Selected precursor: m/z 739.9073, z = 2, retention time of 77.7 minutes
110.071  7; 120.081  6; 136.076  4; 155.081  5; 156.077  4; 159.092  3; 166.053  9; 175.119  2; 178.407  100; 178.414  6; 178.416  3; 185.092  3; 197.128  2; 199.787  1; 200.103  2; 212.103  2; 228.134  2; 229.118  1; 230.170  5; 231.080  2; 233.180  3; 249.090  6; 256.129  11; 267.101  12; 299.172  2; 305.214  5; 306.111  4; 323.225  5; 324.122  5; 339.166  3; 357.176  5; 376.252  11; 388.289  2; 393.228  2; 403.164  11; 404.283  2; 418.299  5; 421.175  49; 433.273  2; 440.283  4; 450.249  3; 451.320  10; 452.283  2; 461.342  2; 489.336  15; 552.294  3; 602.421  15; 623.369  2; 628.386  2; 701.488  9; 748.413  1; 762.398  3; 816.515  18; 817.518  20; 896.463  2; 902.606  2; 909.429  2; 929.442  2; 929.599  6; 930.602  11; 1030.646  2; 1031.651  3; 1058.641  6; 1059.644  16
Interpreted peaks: [(166.053, "y1"), (267.101, "y2"), (324.122, "y3"), (421.175, "y4"), (376.252, "b1"), (489.336, "b2"), (602.421, "b3"), (701.488, "b4"), (816.515, "b5"), (929.599, "b6"), (1058.641, "b7"), (249.090, "y2-H2O"), (306.111, "y3-H2O"), (357.176, "y4-CH4SO"), (403.164, "y4-H2O"), (461.342, "a2"), (1030.646, "a7"), (256.129, "internal-PGT"), (305.214, "cleaved tag")]
ID: [TMTpro]-AILVDLEPGTM[Oxidation]
Estimated confidence: very strong, 99%
Could also be: none in contention
PTMs: a TMTpro tag on the N-terminus and oxidation on M11
Elemental formula: C59[13C]7H112N12[15N]2O21S
Monoisotopic mass: 1477.8023 Da
Share of listed intensity explained: 43%
Cleavages seen: 10 of 10
Neutral mass: 1477.800 Da
Cleavage: one end was not made by the enzyme
Order not shown by the fragments: none

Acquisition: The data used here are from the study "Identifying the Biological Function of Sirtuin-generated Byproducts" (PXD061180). Sample species: Homo sapiens. Sample details: strain: HCT116; material: cell lysate; extract: soluble fraction after 48-58 °C heat gradient; multiplexed treatments: water control, O-acetyl-ADP-ribose, ADP-ribose, nicotinamide, NAD, AMP (1 mM each). The digestion used trypsin. Instrument and fragmentation method: Orbitrap Fusion Lumos, HCD.